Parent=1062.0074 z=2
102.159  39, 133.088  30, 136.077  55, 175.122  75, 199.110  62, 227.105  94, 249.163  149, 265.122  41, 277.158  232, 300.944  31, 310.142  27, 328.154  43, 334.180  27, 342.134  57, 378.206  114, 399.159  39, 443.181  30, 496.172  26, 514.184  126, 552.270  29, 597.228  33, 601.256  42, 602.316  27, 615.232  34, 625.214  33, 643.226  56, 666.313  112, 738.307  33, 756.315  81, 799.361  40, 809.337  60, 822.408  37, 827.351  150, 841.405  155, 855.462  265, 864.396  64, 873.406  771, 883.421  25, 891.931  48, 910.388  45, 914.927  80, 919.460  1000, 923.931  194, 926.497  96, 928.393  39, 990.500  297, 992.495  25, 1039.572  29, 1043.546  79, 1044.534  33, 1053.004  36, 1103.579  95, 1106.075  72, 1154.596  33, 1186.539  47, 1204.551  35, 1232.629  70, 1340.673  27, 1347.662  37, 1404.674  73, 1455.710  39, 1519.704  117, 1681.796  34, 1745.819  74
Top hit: IYTPEN[Deamidated]GDELAPGVNM[Oxidation]MVR
Confidence: 50%
Other possibilities: IYTPEN[Deamidated]GDELAPGVNMM[Oxidation]VR 50%
The site of the modification is ambiguous.
Precursor neutral mass: 2122.000 Da
Identified fragments for the first candidate:
mz,ion
175.122,y1
552.270,y4
666.313,y5
822.408,y7
919.460,y8
990.500,y9
1103.579,y10
1232.629,y11
1347.662,y12
1404.674,y13
1519.704,y14
1745.819,y16
873.406,y16(2+)
923.931,y17(2+)
277.158,b2
378.206,b3
1204.551,b11
602.316,y5-CH4SO
855.462,y8-CH4SO
926.497,y9-CH4SO
1340.673,y13-CH4SO
1455.710,y14-CH4SO
1681.796,y16-CH4SO
841.405,y16-CH4SO(2+)
864.396,y16-H2O(2+)
891.931,y17-CH4SO(2+)
914.927,y17-H2O(2+)
1186.539,b11-H2O
249.163,a2
1053.004,precursor-H2O(2+)
199.110,int(TP)
227.105,int(PE)
265.122,int(YT)
310.142,int(TPE-H2O)
328.154,int(TPE)
342.134,int(PEN[Deamidated])
443.181,int(TPEN[Deamidated])
514.184,int(PEN[Deamidated]GD)
643.226,int(PEN[Deamidated]GDE)
136.077,Y immonium

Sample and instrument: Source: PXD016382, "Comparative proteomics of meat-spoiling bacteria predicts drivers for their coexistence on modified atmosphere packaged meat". Recorded for this sample: material: bacterial cells; medium: meat simulation medium; time: exponential growth phase. Enzyme used for proteolysis: trypsin. Data were collected with HCD fragmentation on Q Exactive HF-X.